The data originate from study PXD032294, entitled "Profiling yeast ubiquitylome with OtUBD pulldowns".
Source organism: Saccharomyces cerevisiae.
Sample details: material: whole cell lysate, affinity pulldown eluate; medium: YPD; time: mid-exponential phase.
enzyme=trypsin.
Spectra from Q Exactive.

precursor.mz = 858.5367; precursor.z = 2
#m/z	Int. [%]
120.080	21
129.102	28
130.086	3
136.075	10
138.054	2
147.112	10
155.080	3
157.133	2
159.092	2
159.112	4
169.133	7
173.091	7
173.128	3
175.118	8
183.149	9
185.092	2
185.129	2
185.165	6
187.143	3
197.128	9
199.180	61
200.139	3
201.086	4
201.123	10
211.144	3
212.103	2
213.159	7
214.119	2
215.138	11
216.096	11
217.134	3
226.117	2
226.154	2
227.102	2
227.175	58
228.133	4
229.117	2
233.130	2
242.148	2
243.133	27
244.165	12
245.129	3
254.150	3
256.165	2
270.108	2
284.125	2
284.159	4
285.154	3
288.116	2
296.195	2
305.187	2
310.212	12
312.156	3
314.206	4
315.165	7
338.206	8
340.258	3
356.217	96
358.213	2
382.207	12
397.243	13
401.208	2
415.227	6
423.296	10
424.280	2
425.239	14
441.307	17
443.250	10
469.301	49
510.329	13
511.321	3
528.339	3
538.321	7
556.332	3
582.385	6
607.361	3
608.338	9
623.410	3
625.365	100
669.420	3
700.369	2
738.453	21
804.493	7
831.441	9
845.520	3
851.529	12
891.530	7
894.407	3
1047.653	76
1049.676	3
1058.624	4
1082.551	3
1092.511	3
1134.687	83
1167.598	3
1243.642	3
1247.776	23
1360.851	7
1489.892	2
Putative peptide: LIELISPVIIPLGNPK
Assignment confidence: high, 99%
Also possible: -
Chemical formula: C82H142N18O21 | Calculated monoisotopic mass: 1715.0597 Da | Mass error: -0.5 ppm | Explained intensity: 79% | Bonds covered: 11 of 15 | Observed mass: 1715.059 Da
Annotated peaks:
- y1+, 147.11
- y2+, 244.17
- y4+, 415.23
- y6+, 625.37
- y7+, 738.45
- y8+, 851.53
- y10+, 1047.65
- y11+, 1134.69
- y12+, 1247.78
- y13+, 1360.85
- y14+, 1489.89
- b2+, 227.18
- b3+, 356.22
- b4+, 469.30
- b5+, 582.39
- b6+, 669.42
- y1-H2O+, 129.10
- y1-NH3+, 130.09
- y2-H2O+, 226.15
- y6-NH3+, 608.34
- b3-H2O+, 338.21
- a2+, 199.18
- a4+, 441.31
- int PV-CO, 169.13
- int IS-CO, 173.13
- int IP-CO, 183.15
- int SP, 185.09
- int VI-CO, 185.17
- int PV, 197.13
- int IS, 201.12
- int IP, 211.14
- int NP, 212.10
- int VI, 213.16
- int IE-CO, 215.14
- int IE, 243.13
- int SPV, 284.16
- int LGN, 285.15
- int LIS-H2O, 296.20
- int PVI, 310.21
- int LIS, 314.21
- int PLGN, 382.21
- int ISPV, 397.24
- int PVII, 423.30
- int ELIS, 443.25